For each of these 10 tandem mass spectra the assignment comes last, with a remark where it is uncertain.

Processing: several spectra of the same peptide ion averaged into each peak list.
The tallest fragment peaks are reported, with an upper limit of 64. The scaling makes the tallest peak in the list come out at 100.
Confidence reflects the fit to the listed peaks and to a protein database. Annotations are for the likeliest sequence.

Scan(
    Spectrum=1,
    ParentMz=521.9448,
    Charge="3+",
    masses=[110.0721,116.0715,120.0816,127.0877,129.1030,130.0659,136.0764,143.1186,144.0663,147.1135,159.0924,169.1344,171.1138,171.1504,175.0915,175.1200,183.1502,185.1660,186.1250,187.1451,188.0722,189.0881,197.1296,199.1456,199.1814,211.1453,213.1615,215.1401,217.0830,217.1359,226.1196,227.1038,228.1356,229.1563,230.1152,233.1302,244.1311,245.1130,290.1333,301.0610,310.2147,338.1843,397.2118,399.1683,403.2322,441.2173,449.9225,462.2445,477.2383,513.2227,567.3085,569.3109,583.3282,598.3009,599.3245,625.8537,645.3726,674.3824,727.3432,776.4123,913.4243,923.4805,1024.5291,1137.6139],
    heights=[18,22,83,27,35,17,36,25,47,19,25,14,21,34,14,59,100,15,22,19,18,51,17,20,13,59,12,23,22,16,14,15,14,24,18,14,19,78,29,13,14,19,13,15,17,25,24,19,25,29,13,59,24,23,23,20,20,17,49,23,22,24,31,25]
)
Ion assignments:
- y1, 175.1200
- y3, 403.2322
- y5, 645.3726
- y6, 776.4123
- y7, 923.4805
- y7++, 462.2445
- y8, 1024.5291
- y9, 1137.6139
- y9++, 569.3109
- y10++, 625.8537
- y11++, 674.3824
- y11+++, 449.9225
- b2, 217.0830
- a2, 189.0881
- F immonium, 120.0816
Leading candidate: DTPILTFMNKLDR
Assignment confidence: 0.99
Mods: none | Share of listed intensity explained: 29% | Taxon: Escherichia coli

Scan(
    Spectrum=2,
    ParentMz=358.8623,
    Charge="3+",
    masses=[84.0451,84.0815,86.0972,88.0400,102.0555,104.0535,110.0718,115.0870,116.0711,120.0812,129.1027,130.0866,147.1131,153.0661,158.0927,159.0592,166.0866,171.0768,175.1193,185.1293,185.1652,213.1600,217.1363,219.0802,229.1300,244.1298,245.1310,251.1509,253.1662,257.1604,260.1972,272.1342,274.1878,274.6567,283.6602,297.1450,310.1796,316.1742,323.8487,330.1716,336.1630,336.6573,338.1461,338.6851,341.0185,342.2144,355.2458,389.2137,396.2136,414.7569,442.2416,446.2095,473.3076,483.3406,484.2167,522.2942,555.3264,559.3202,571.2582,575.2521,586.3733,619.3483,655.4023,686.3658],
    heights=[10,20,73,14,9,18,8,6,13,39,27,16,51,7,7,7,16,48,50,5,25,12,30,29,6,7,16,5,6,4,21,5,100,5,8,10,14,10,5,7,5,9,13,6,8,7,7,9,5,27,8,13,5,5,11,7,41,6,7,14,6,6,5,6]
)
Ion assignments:
- y1, 175.1193
- y2, 274.1878
- y3, 389.2137
- y5, 559.3202
- y7++, 414.7569
- b6, 686.3658
- y1-NH3, 158.0927
- y2-NH3, 257.1604
- a1, 88.0400
- a2, 219.0802
- internal RGLD, 442.2416
- L/I immonium, 86.0972
- M immonium, 104.0535
Leading candidate: DMIRGLDVR
Assignment confidence: 0.99
Mods: none | Share of listed intensity explained: 35% | Taxon: Escherichia coli

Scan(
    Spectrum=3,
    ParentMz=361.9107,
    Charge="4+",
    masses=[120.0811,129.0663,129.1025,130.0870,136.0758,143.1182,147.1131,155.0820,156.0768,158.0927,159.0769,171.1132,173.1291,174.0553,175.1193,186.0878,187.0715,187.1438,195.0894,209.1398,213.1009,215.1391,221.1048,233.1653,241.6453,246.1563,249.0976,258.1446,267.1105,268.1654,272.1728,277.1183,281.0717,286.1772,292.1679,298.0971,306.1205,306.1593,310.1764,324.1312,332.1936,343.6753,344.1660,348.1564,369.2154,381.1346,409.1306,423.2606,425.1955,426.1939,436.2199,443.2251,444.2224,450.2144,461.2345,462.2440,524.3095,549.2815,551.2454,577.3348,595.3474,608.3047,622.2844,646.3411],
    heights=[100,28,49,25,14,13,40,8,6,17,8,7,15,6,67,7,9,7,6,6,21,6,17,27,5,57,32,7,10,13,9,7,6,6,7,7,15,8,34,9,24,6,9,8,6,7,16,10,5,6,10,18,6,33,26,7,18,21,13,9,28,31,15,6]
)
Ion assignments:
- y1, 175.1193
- y2, 306.1593
- y4, 450.2144
- y5, 549.2815
- y6++, 343.6753
- b2, 267.1105
- b3, 324.1312
- y1-NH3, 158.0927
- b2-H2O, 249.0976
- b3-H2O, 306.1205
- F immonium, 120.0811
Leading candidate: EHGFQC(+57.02)HVGSMR
Assignment confidence: 0.99
Mods: carbamidomethylation on C6 | Share of listed intensity explained: 29% | Taxon: Escherichia coli

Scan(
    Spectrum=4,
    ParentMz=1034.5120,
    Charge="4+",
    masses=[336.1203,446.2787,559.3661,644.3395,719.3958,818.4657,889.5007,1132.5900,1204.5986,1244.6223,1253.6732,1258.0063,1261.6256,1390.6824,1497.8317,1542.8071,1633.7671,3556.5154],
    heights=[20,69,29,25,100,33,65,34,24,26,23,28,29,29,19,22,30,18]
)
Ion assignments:
- y3, 446.2787
- y4, 559.3661
- y5, 719.3958
- y6, 818.4657
- y7, 889.5007
- y9, 1132.5900
- y10, 1261.6256
- y11, 1390.6824
- b11, 1253.6732
Leading candidate: ELIDSAFHALRPGGTLVYSTC(+57.02)TLNQEENEAVC(+57.02)LWLK
Assignment confidence: 0.90
Mods: carbamidomethylation on C21 and carbamidomethylation on C32 | Share of listed intensity explained: 66% | Taxon: Escherichia coli

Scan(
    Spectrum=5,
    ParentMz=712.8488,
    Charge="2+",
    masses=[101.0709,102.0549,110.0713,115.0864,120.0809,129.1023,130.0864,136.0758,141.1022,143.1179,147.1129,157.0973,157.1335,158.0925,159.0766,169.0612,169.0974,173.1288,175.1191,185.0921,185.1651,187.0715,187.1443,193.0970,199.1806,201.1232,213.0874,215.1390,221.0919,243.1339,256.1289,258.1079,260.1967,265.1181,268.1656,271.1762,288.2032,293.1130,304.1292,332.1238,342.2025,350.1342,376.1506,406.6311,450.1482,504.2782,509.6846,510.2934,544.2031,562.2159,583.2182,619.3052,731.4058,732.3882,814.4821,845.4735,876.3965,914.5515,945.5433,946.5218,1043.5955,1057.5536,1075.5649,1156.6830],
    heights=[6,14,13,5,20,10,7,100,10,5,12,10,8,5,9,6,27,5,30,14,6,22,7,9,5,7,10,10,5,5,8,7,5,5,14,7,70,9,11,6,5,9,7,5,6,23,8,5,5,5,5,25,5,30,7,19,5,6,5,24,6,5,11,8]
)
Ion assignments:
- y1, 175.1191
- y2, 288.2032
- y4, 504.2782
- y5, 619.3052
- y6, 732.3882
- y7, 845.4735
- y8, 946.5218
- y9, 1075.5649
- b2, 187.0715
- b3, 350.1342
- y1-NH3, 158.0925
- y2-NH3, 271.1762
- y9-H2O, 1057.5536
- b2-H2O, 169.0612
- b3-H2O, 332.1238
- b5-H2O, 562.2159
- a1, 102.0549
- a2, 159.0766
- internal TL-CO, 187.1443
- internal GY-CO, 193.0970
- internal TL, 215.1390
- internal GY, 221.0919
- internal YE-CO, 265.1181
- internal YE, 293.1130
- internal LLN(+0.98), 342.2025
- Y immonium, 136.0758
Leading candidate: EGYETLLN(+0.98)TDLR
Assignment confidence: 0.99
Mods: deamidation on N8 | Share of listed intensity explained: 60% | Taxon: Escherichia coli

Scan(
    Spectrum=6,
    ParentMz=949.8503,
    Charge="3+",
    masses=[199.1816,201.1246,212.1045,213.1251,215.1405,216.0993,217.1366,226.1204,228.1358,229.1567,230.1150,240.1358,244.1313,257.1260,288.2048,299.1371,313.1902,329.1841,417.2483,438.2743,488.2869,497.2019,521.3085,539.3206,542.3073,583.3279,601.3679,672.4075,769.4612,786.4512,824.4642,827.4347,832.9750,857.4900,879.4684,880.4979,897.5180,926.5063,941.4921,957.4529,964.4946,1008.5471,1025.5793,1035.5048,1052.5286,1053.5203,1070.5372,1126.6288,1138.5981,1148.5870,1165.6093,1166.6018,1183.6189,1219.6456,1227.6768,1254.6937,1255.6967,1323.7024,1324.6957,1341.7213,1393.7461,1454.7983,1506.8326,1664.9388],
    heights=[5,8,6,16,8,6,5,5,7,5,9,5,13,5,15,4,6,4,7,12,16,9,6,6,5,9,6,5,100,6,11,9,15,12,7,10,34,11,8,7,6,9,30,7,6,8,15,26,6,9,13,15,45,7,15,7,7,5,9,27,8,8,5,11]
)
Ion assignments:
- y2, 288.2048
- y3, 417.2483
- y4, 488.2869
- y5, 601.3679
- y6, 672.4075
- y7, 769.4612
- y8, 897.5180
- y9, 1025.5793
- y10, 1126.6288
- y11, 1227.6768
- y12, 1341.7213
- y13, 1454.7983
- y15, 1664.9388
- y15++, 832.9750
- b8, 957.4529
- b9, 1070.5372
- b10, 1183.6189
- b12, 1393.7461
- b13, 1506.8326
- y8-NH3, 880.4979
- y9-NH3, 1008.5471
- y12-H2O, 1323.7024
- y12-NH3, 1324.6957
- y15-NH3++, 824.4642
- b2-H2O, 240.1358
- b9-H2O, 1052.5286
- b10-H2O, 1165.6093
- internal TQ-H2O, 212.1045
- internal NT, 216.0993
- internal QP, 226.1204
- internal LN, 228.1358
- internal TQ, 230.1150
- internal QQ, 257.1260
- internal LNT, 329.1841
- internal PLLN, 438.2743
- internal PLLNT, 539.3206
- b10-H2O isotope, 1166.6018
Leading candidate: EKGLDNNWLIPLLNTTQQPALAELR
Assignment confidence: 0.99
Mods: none | Share of listed intensity explained: 72%

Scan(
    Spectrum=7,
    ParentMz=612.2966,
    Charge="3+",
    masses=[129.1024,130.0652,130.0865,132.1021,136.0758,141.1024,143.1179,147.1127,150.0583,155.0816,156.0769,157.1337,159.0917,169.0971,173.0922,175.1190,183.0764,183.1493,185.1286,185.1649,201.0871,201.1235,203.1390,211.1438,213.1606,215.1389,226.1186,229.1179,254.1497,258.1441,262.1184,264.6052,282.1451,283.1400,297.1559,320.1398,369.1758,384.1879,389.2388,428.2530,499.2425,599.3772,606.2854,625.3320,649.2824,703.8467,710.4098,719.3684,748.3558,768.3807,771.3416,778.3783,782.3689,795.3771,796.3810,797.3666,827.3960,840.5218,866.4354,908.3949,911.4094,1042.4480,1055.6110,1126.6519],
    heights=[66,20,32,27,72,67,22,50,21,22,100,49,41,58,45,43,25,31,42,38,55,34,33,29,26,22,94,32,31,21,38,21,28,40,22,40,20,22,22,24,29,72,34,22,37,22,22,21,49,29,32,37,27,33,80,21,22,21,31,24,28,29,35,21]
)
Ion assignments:
- y1, 156.0769
- y7, 771.3416
- y8, 908.3949
- y13++, 703.8467
- y14++, 768.3807
- b2, 201.0871
- b2-H2O, 183.0764
- b3-H2O, 282.1451
- b15-NH3++, 782.3689
- a2, 173.0922
- precursor-H2O+++, 606.2854
Leading candidate: EAVESVLAQHGLADC(+57.02)VH
Assignment confidence: 0.90
Mods: carbamidomethylation on C15 | Share of listed intensity explained: 18% | Taxon: Escherichia coli

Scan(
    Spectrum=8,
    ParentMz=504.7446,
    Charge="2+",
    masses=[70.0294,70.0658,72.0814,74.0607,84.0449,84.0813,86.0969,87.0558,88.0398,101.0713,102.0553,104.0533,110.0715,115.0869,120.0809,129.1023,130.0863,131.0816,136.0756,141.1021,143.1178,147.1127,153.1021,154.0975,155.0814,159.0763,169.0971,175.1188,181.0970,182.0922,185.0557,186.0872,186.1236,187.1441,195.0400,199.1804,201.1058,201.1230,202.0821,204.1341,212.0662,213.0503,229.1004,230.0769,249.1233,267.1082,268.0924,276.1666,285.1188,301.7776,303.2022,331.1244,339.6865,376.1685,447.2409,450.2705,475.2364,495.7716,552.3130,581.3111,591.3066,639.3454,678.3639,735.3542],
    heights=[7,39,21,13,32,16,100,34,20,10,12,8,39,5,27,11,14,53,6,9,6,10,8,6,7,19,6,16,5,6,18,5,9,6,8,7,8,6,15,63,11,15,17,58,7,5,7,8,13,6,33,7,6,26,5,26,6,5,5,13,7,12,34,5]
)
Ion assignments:
- y2, 204.1341
- y3, 303.2022
- y4, 450.2705
- y5, 581.3111
- y6, 678.3639
- y6++, 339.6865
- b2, 230.0769
- b3, 331.1244
- y2-H2O, 186.1236
- b2-H2O, 212.0662
- b2-NH3, 213.0503
- a1, 88.0398
- a2, 202.0821
- internal PMF, 376.1685
- internal PMFV, 475.2364
- P immonium, 70.0658
- V immonium, 72.0814
- T immonium, 74.0607
- K-NH3 immonium, 84.0813
- N immonium, 87.0558
- M immonium, 104.0533
- F immonium, 120.0809
Leading candidate: DNTPMFVKG
Assignment confidence: 0.99
Mods: none | Share of listed intensity explained: 48% | Taxon: Escherichia coli

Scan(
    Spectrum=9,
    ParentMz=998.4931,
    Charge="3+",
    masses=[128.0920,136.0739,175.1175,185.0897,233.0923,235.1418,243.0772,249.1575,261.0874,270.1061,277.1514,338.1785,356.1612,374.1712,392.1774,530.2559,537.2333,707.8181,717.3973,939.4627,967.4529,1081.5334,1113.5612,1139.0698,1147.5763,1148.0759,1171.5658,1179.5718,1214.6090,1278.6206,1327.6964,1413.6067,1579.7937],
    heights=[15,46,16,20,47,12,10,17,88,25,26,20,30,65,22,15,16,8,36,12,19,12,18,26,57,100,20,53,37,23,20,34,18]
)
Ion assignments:
- y1, 175.1175
- y6, 717.3973
- y11, 1278.6206
- y21++, 1179.5718
- b2, 261.0874
- b3, 374.1712
- b4, 537.2333
- y10-CH4SO, 1113.5612
- y11-CH4SO, 1214.6090
- y12-CH4SO, 1327.6964
- y21-CH4SO++, 1147.5763
- b2-H2O, 243.0772
- b3-H2O, 356.1612
- a2, 233.0923
- internal IY-CO, 249.1575
- internal PGD, 270.1061
- internal IY, 277.1514
- internal PGDLF, 530.2559
- Y immonium, 136.0739
- y21-CH4SO++ isotope, 1148.0759
Leading candidate: EMIYVPGDLFSVNHLTAQNM(+15.99)PNLFAR
Assignment confidence: 0.90
Mods: oxidation on M20 | Share of listed intensity explained: 76%

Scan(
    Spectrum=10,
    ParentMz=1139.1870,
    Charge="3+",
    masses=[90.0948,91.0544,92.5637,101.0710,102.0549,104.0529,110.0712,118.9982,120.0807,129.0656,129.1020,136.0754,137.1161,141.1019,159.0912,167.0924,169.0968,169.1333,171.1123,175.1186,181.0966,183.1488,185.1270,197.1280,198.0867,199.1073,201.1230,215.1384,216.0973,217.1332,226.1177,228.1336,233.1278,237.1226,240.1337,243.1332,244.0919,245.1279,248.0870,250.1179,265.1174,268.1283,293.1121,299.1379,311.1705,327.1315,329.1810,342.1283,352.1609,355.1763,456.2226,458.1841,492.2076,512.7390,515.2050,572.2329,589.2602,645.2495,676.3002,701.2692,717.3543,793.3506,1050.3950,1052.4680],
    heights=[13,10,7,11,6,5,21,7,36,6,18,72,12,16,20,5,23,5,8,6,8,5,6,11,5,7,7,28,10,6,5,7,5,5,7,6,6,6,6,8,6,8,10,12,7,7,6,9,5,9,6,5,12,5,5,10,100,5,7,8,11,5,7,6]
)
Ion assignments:
- y2, 248.0870
- y4, 492.2076
- y5, 589.2602
- y6, 717.3543
- b2, 243.1332
- y5-NH3, 572.2329
- y17-H2O++, 1052.4680
- a1, 102.0549
- a2, 215.1384
- internal PF-CO, 217.1332
- internal IN, 228.1336
- internal TY-CO, 237.1226
- internal PF, 245.1279
- internal TY, 265.1174
- internal YE, 293.1121
- internal YY-CO, 299.1379
- internal YY, 327.1315
- internal PDE, 342.1283
- internal HVD, 352.1609
- internal PPFN, 456.2226
- Q immonium, 101.0710
- H immonium, 110.0712
- F immonium, 120.0807
- Y immonium, 136.0754
Leading candidate: EIPDEVHVDPYLCTYYYEINNQKPPFND
Assignment confidence: 0.60

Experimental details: Origin (species): Escherichia coli. Fragmented by HCD.